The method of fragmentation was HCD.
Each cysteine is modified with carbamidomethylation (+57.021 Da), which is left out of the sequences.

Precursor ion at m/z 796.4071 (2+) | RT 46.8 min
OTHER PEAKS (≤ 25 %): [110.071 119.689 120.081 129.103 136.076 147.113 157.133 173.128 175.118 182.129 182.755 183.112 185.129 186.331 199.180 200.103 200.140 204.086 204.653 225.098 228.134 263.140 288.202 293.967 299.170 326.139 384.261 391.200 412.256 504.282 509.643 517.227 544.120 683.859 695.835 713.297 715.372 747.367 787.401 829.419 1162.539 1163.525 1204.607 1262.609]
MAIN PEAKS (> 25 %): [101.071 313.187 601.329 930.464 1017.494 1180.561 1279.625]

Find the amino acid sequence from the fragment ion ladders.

Charge 2+ and m/z 796.4071 put the neutral mass of the precursor at 1590.800 Da.

The y-ion series, read from the C-terminus, with a start of 19.018 (water plus a proton):
y1 175.118: +156.100 = R
y2 288.202: +113.084 = L/I
y4 504.282: +216.080 = a gap that fits D + T, or E + S (order open)
y5 601.329: +97.047 = P
y6 715.372: +114.043 = N
y7 829.419: +114.047 = N
y8 930.464: +101.045 = T
y9 1017.494: +87.030 = S
y10 1180.561: +163.067 = Y
y11 1279.625: +99.064 = V
The gap from the last y ion to the whole peptide (MH+) is 312.18, which corresponds to a gap, left open

b-ion ladder, read starting at the N-terminus, from a single proton (1.007):
b2 185.129: +184.122 = a gap that fits A + L/I (order open)
b3 313.187: +128.058 = Q
b4 412.256: +99.069 = V

So far the sequence reads [184.122 Da]QVYSTNNP[216.080 Da]LR, with masses in place of the unread parts. Any L could be I.

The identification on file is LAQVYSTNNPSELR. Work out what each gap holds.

Gap 184.122 -> LA (184.121)
Gap 216.080 -> SE (216.075)
The whole peptide comes to 1590.800 Da, against 1590.800 measured.

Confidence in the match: 99%
Peak identities: Imm-Q = 101.07, Imm-Y = 136.08, a2 = 157.13, y1 = 175.12, b2 = 185.13, int. AQ = 200.10, int. QV-CO = 200.14, int. QV = 228.13, int. VY = 263.14, y2 = 288.20, int. AQV = 299.17, b3 = 313.19, a4 = 384.26, int. QVY = 391.20, b4 = 412.26, y4 = 504.28, y5 = 601.33, y12-NH3(2+) = 695.84, y6 = 715.37, precursor-H2O(2+) = 787.40, y7 = 829.42, y8 = 930.46, y9 = 1017.49, y10-H2O = 1162.54, y10-NH3 = 1163.53, y10 = 1180.56, y11-NH3 = 1262.61, y11 = 1279.63